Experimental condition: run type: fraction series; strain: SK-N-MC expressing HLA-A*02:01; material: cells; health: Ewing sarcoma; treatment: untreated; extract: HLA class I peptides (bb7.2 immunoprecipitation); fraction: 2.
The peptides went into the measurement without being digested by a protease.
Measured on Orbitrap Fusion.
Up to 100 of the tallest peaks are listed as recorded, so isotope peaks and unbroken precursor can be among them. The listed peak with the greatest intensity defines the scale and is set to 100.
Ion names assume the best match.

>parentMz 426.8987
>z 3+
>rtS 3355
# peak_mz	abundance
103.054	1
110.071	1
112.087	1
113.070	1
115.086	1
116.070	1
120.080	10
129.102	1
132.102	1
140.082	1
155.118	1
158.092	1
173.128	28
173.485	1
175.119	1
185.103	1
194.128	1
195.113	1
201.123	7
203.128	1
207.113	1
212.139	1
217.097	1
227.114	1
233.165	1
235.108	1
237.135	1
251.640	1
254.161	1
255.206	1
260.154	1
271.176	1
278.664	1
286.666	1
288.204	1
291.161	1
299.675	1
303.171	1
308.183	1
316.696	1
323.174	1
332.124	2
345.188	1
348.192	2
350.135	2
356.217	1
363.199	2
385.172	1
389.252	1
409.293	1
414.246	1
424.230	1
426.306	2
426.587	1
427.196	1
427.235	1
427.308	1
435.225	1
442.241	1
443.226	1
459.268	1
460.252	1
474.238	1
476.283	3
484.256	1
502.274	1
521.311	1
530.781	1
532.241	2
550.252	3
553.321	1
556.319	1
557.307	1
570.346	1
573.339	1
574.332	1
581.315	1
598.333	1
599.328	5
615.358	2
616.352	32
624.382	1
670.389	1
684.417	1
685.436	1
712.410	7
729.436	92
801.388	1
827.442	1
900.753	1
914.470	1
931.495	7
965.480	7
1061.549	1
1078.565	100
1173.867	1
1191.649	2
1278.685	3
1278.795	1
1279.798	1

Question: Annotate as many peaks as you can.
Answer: y1 (132.102), y2 (288.204), y3 (389.252), y4 (476.283), y5++ (316.696), y6 (729.436), y8 (931.495), y9 (1078.565), y10 (1191.649), b2 (201.123), b3 (348.192), b4 (435.225), b5 (550.252), y2-NH3 (271.176), y5-NH3 (615.358), y5-NH3++ (308.183), y6-NH3 (712.410), y6-H2O++ (356.217), y7-NH3 (827.442), y8-NH3 (914.470), y9-H2O++ (530.781), b5-H2O (532.241), a2 (173.128), precursor (1278.685), int FS-CO (207.113), int FS-H2O (217.097), int FS (235.108), int PR (254.161), int FSD-H2O (332.124), int RST (345.188), int FSD (350.135), int PRST (442.241), imm(R-NH3) (112.087), imm(F) (120.080)

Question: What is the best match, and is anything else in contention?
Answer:
#1 SLFSDPRSTRL (prob. 0.99)

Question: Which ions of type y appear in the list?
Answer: y1, y2, y3, y4, y5, y6, y8, y9 and y10.

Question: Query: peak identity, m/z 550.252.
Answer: m/z 550.252 is labelled b5, which refers to the first 5 residues (SLFSD), charge 1+.

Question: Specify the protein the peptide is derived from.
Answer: Protein zer-1 homolog (ZER1, Q7Z7L7), residues 72 to 82.

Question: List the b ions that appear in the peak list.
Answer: b2, b3, b4 and b5.